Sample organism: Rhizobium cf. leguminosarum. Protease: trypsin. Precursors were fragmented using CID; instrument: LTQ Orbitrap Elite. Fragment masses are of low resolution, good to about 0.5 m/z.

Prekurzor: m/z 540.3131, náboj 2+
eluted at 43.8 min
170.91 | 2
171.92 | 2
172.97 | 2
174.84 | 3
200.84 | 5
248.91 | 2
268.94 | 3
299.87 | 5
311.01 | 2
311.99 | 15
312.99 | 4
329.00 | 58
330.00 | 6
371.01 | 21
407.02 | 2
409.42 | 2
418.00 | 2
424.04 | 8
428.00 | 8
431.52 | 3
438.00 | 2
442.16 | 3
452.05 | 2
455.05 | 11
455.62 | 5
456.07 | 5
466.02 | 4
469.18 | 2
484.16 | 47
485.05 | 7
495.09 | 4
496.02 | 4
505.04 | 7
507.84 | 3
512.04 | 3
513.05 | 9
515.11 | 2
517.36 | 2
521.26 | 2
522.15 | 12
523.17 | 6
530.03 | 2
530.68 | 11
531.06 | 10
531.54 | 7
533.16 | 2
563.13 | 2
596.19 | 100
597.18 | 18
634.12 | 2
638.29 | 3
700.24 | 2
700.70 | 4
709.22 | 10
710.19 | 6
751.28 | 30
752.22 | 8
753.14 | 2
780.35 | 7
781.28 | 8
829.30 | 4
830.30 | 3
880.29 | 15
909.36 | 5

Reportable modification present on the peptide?
No, nothing to report.

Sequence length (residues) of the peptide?
11 residues in total.

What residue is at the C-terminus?
Arginine (R).

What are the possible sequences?
1. AVEAIGPIPGR - 0.99

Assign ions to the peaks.
170.91: b2+; 174.84: y1+; 299.87: b3+; 311.01: y3-H2O+; 311.99: y3-NH3+; 329.00: y3+; 371.01: b4+; 424.04: y4-H2O+; 442.16: y4+; 455.05: y9++; 484.16: b5+; 485.05: b5+ 13C; 522.15: y5-NH3+; 531.06: parent-H2O++; 596.19: y6+; 597.18: y6+ 13C; 638.29: b7+; 709.22: y7+; 751.28: b8+; 752.22: b8+ 13C; 780.35: y8+; 909.36: y9+

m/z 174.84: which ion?
m/z 174.84 is labelled y1+, which refers to the last residue (R), charge 1+.